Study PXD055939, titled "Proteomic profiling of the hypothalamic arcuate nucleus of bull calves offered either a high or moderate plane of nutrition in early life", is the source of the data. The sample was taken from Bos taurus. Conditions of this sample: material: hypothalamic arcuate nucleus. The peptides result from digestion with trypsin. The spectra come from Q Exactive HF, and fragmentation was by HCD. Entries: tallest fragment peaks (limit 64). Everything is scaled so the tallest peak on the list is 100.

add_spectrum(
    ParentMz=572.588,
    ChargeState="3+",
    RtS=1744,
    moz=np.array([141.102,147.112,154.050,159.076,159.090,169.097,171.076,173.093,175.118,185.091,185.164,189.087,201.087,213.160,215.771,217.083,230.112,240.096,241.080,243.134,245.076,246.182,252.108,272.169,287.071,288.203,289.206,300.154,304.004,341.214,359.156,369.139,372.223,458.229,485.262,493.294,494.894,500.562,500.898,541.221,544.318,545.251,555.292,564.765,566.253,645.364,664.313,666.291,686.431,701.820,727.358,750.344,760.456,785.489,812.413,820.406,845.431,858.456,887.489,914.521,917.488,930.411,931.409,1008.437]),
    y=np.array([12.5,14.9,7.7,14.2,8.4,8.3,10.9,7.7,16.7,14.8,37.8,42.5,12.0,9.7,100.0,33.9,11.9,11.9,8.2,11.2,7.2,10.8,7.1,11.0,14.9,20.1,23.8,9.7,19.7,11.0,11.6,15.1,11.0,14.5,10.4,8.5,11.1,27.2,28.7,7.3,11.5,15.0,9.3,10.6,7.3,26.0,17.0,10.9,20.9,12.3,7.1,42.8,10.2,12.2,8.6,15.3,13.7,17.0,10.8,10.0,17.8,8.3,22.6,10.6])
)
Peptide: SEPAWHDQDETSSVK
ID confidence: 0.90
Modifications: none
Chemical formula: C72H106N20O29
Share of listed intensity explained: 24%
Bonds covered: 6 of 14
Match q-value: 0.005
Source protein: La ribonucleoprotein 1, translational regulator (LARP1, A0AAA9SJ67)
Residues the ladder does not order: S1-E2, W5-H6, D7-S13
Ion assignments:
y1 147.112
y2 246.182
y9 1008.437
y11^2 666.291
y12^2 701.820
y13^2 750.344
y13^3 500.562
b2 217.083
a2 189.087
imm(W) 159.090
y13^3 iso1 500.898